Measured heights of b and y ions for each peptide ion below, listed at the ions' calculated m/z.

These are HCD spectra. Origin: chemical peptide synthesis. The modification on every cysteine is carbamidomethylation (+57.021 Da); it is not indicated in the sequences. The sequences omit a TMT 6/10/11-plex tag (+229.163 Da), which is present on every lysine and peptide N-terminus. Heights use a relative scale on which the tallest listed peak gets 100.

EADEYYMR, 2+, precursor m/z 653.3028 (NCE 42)
175.119;100 (y1)
306.159;14 (y2)
359.213;34 (b1)
430.250;14 (b2)
469.223;9 (y3)
545.277;80 (b3)
632.286;27 (y4)
674.319;85 (b4)
761.329;44 (y5)
837.383;42 (b5)
876.356;5 (y6)
947.393;12 (y7)
1000.446;9 (b6)

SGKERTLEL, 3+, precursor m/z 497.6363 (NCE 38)
132.102;57 (y1)
261.145;14 (y2)
317.202;11 (b1)
366.244;57 (b3²⁺)
374.224;6 (b2)
430.766;100 (b4²⁺)
508.816;14 (b5²⁺)
559.340;9 (b6²⁺)
587.853;34 (y8²⁺)
615.882;3 (b7²⁺)
631.377;91 (y5)
680.403;11 (b8²⁺)
760.420;6 (y6)

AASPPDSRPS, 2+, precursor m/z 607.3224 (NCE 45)
203.103;52 (y2)
301.207;37 (b1)
359.204;15 (y3)
372.244;42 (b2)
378.188;1 (y7²⁺)
446.236;100 (y4)
459.276;68 (b3)
506.275;5 (b8²⁺)
561.263;2 (y5)
658.315;3 (y6)
755.368;9 (y7)
768.409;20 (b6)
842.400;4 (y8)
855.441;3 (b7)
913.437;4 (y9)

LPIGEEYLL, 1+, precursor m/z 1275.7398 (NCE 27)
343.254;74 (b1)
440.307;5 (b2)
553.391;35 (b3)
610.413;10 (b4)
723.356;2 (y6)
739.455;28 (b5)
868.498;50 (b6)
933.493;100 (y8)
1031.561;59 (b7)
1144.645;81 (b8)

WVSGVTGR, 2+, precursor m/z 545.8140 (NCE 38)
175.119;98 (y1)
232.140;10 (y2)
333.188;12 (y3)
416.250;84 (b1)
489.278;12 (y5)
515.318;43 (b2)
576.310;64 (y6)
602.350;31 (b3)
659.371;100 (b4)
675.378;90 (y7)
758.440;73 (b5)
859.488;31 (b6)

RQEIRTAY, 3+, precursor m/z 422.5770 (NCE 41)
182.081;90 (y1)
193.639;29 (b1²⁺)
253.118;13 (y2)
257.669;15 (b2²⁺)
322.190;100 (b3²⁺)
378.732;20 (b4²⁺)
386.271;31 (b1)
510.267;43 (y4)
514.330;6 (b2)
623.351;38 (y5)
643.372;16 (b3)
752.394;20 (y6)
756.457;21 (b4)
880.452;24 (y7)

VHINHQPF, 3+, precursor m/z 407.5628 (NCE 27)
166.086;9 (y1)
233.652;12 (b2²⁺)
263.139;100 (y2)
290.194;2 (b3²⁺)
329.239;16 (b1)
347.216;12 (b4²⁺)
378.195;2 (y6²⁺)
415.745;77 (b5²⁺)
466.298;42 (b2)
479.775;88 (b6²⁺)
579.382;10 (b3)
642.299;2 (y5)
693.424;24 (b4)
830.483;8 (b5)

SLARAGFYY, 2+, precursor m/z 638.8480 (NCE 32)
182.081;42 (y1)
317.202;32 (b1)
329.216;48 (b4²⁺)
345.145;84 (y2)
393.245;13 (b6²⁺)
430.286;32 (b2)
466.779;39 (b7²⁺)
501.323;32 (b3)
548.311;100 (b8²⁺)
657.424;10 (b4)
776.373;16 (y6)
785.483;10 (b6)
847.410;45 (y7)
932.552;35 (b7)
960.494;68 (y8)

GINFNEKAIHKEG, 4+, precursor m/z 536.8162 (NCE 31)
350.203;69 (y4²⁺)
400.276;12 (b2)
406.745;11 (y5²⁺)
414.264;19 (y7³⁺)
442.264;9 (y6²⁺)
457.278;5 (y8³⁺)
514.319;55 (b3)
528.308;57 (b10³⁺)
544.315;6 (y10³⁺)
562.340;63 (y3)
582.330;3 (y11³⁺)
620.893;17 (y7²⁺)
631.369;33 (b7²⁺)
661.387;18 (b4)
666.887;100 (b8²⁺)
685.414;12 (y8²⁺)
699.399;93 (y4)
723.429;61 (b9²⁺)
742.435;12 (y9²⁺)
775.430;6 (b5)
812.483;13 (y5)
883.520;5 (y6)
904.473;6 (b6)

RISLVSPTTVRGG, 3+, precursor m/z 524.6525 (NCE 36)
133.061;6 (y2)
193.639;6 (b1²⁺)
289.162;5 (y3)
293.697;18 (b3²⁺)
344.193;57 (y7²⁺)
350.239;21 (b4²⁺)
386.271;19 (b1)
387.709;9 (y8²⁺)
388.230;10 (y4)
399.774;38 (b5²⁺)
443.290;50 (b6²⁺)
489.278;24 (y5)
542.340;19 (b8²⁺)
590.326;45 (y6)
592.864;26 (b9²⁺)
642.398;9 (b10²⁺)
687.378;100 (y7)
699.471;17 (b4)
774.410;69 (y8)
798.540;13 (b5)
873.479;11 (y9)
885.572;13 (b6)
1186.679;3 (y12)